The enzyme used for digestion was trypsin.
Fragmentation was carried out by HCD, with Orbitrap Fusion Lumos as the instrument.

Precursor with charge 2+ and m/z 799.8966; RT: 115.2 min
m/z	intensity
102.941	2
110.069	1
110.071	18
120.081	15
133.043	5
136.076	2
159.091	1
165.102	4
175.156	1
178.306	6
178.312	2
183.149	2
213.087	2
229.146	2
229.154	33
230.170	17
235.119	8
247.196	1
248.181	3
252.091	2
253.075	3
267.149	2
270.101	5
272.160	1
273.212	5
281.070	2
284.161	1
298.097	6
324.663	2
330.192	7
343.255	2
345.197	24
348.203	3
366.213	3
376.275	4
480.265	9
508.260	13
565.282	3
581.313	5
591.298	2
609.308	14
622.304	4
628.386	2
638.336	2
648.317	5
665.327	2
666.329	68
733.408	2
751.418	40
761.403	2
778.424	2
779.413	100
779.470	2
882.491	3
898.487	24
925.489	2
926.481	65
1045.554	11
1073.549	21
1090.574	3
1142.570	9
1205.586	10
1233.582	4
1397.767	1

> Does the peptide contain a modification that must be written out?
Yes. Modification list: a TMT 6/10/11-plex tag on the N-terminus and carbamidomethylation on C8.

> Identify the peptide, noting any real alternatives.
[TMT6plex]-DYTGLFFC[Carbamidomethyl]HPL
Match confidence: near certain, 99%
Other contenders: none close

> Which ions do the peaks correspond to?
ion	m/z
b5	779.413
b4	666.329
b6	926.481
a5	751.418
y2	229.154
a6	898.487
b1	345.197
b7	1073.549
imm(H)	110.071
whole tag	230.170
imm(F)	120.081
b3	609.308
b2	508.260
a7	1045.554
a8	1205.586
a2	480.265
HP internal	235.119
C[Carbamidomethyl]H internal	298.097
imm(C(cam))	133.043
a3	581.313
b4-H2O	648.317
C[Carbamidomethyl]H-CO internal	270.101
b8	1233.582
y3-H2O	348.203
y3	366.213
b5-H2O	761.403
imm(Y)	136.076
a4	638.336
b3-H2O	591.298
TGL internal	272.160

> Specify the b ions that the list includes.
b1, b2, b3, b4, b5, b6, b7 and b8.

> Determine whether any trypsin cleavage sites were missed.
No, none.